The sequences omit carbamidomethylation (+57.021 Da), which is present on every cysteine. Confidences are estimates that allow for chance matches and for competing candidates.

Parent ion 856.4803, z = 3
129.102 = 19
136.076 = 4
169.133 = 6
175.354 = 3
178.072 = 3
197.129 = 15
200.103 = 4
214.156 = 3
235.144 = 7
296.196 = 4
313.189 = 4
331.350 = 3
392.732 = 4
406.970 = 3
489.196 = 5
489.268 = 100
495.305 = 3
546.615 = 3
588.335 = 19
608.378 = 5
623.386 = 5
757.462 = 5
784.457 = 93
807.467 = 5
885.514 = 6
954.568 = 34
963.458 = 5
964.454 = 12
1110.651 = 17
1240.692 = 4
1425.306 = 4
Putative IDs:
- YVKPGLVQIAQMEGVGLPVVPSGTK (0.90)
Mods: none
Calculated monoisotopic mass: 2566.4193 Da
Error: -0.1 ppm
Protein: Pre-mRNA cleavage complex 2 protein Pcf11 isoform X1 (LOC113502975, A0A7E5WIE8)
Protein positions: 1127-1151
Fragment annotation: y5 = 489.268 | y6 = 588.335 | y8 = 784.457 | y8^2+ = 392.732 | y10 = 954.568 | y12 = 1110.651 | b7 = 757.462 | b8 = 885.514 | y1-H2O = 129.102 | a2 = 235.144 | internal-PV-CO = 169.133 | internal-PV = 197.129 | internal-AQ = 200.103 | internal-PVV = 296.196 | internal-QIA = 313.189 | internal-PGLVQI = 608.378 | immonium Y = 136.076

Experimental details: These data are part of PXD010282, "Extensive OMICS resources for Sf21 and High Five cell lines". The study covers Spodoptera frugiperda and Trichoplusia ni. Proteolysis was carried out with trypsin. Where isotope peaks gave a fragment's charge, it was converted to its singly charged m/z.